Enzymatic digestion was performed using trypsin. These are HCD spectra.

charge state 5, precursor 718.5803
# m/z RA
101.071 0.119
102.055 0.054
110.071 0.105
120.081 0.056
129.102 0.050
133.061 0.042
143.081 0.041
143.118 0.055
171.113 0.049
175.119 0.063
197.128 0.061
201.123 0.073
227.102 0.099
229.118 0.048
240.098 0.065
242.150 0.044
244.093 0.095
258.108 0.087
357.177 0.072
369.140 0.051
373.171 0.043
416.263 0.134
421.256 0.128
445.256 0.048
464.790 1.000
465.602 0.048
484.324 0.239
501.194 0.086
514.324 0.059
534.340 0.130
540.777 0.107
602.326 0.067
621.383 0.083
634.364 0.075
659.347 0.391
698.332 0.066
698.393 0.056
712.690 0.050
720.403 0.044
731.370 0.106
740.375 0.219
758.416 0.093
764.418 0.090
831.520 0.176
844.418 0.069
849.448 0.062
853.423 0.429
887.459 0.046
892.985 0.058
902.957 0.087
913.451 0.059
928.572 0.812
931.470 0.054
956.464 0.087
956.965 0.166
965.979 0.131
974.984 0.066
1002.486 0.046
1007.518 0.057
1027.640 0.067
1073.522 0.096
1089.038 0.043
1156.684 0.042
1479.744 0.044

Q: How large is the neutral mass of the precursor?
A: M = (m/z − 1.00728) × 5 = 3587.865 Da.

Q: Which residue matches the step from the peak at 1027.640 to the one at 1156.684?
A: Peak-to-peak difference 129.044; matches glutamate (E), residue mass 129.043.

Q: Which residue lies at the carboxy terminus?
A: Arginine (R)

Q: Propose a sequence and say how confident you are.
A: AVLHIGEEGTKEGASPEVGSLDQQEVPPLHPVIR (prob. 99%)

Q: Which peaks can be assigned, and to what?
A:
mz,ion
175.12,y1
484.32,y4
621.38,y5
831.52,y7
416.26,y7^2
928.57,y8
464.79,y8^2
1027.64,y9
514.32,y9^2
1156.68,y10
764.42,y13^2
892.99,y16^2
171.11,b2
421.26,b4
534.34,b5
720.40,b7
849.45,b8
1007.52,b10
1479.74,b15
740.38,b15^2
853.42,b17^2
902.96,b18^2
931.47,b19^2
974.98,b20^2
1089.04,b22^2
634.36,y11-NH3^2
698.39,y12-NH3^2
731.37,b15-H2O^2
844.42,b17-H2O^2
965.98,b20-H2O^2
143.12,a2
197.13,VP internal
201.12,SL internal
227.10,PE internal
229.12,EV internal
240.10,QE-H2O internal
244.09,DQ internal
258.11,QE internal
357.18,LDQ internal
373.17,EVGS internal
445.26,PPLH internal
501.19,DQQE internal
101.07,imm(Q)
102.06,imm(E)
110.07,imm(H)